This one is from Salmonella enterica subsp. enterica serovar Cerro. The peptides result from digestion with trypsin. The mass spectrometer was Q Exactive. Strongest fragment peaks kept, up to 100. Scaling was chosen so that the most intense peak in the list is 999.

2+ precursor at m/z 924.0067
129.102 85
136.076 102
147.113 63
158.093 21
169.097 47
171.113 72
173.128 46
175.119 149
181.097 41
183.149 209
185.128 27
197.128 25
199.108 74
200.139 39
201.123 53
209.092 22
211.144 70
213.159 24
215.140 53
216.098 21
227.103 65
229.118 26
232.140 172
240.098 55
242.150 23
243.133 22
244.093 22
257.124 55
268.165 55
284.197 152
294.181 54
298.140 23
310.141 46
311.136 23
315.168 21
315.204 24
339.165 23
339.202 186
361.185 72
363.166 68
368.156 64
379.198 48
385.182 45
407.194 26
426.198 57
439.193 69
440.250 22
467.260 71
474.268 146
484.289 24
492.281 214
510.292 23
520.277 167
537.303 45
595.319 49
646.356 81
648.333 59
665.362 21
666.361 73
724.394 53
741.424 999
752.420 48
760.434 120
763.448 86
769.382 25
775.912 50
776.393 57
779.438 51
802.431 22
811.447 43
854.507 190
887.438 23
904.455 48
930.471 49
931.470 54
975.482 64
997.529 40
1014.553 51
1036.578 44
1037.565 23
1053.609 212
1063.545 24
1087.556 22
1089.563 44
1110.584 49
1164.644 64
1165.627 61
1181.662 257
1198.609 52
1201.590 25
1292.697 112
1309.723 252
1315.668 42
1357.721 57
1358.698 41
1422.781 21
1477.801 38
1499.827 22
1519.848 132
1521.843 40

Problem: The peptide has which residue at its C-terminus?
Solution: R = arginine.

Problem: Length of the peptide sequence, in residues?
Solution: 17 residues in total.

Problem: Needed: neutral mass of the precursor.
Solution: 1845.999 Da, obtained as 2 × (m/z − 1.00728).

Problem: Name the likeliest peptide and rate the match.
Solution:
1) EPTPIQQQAIPAVLEGR | 99%

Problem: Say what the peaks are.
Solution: 175.119 = y1 | 232.140 = y2 | 361.185 = y3 | 474.268 = y4 | 741.424 = y7 | 854.507 = y8 | 1053.609 = y10 | 1181.662 = y11 | 1309.723 = y12 | 1519.848 = y14 | 760.434 = y14++ | 227.103 = b2 | 158.093 = y1-NH3 | 724.394 = y7-NH3 | 1036.578 = y10-NH3 | 1164.644 = y11-NH3 | 1292.697 = y12-NH3 | 646.356 = y12-H2O++ | 209.092 = b2-H2O | 310.141 = b3-H2O | 407.194 = b4-H2O | 520.277 = b5-H2O | 648.333 = b6-H2O | 776.393 = b7-H2O | 904.455 = b8-H2O | 975.482 = b9-H2O | 1089.563 = b10-NH3 | 199.108 = a2 | 169.097 = internal PA | 171.113 = internal AV | 183.149 = internal PI-CO | 185.128 = internal AI | 211.144 = internal PI | 213.159 = internal VL | 215.140 = internal LE-CO | 242.150 = internal IQ | 243.133 = internal LE | 257.124 = internal QQ | 268.165 = internal PAV | 284.197 = internal AVL | 339.202 = internal PIQ | 385.182 = internal QQQ | 440.250 = internal TPIQ | 467.260 = internal PIQQ | 510.292 = internal PAVLE | 537.303 = internal PTPIQ | 595.319 = internal PIQQQ | 665.362 = internal PTPIQQ | 666.361 = internal PIQQQA

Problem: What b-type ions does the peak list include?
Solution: b2.

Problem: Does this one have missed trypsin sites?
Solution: Zero.

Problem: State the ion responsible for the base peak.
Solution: m/z 741.424, ion y7, the last 7 residues (PAVLEGR), charge 1+.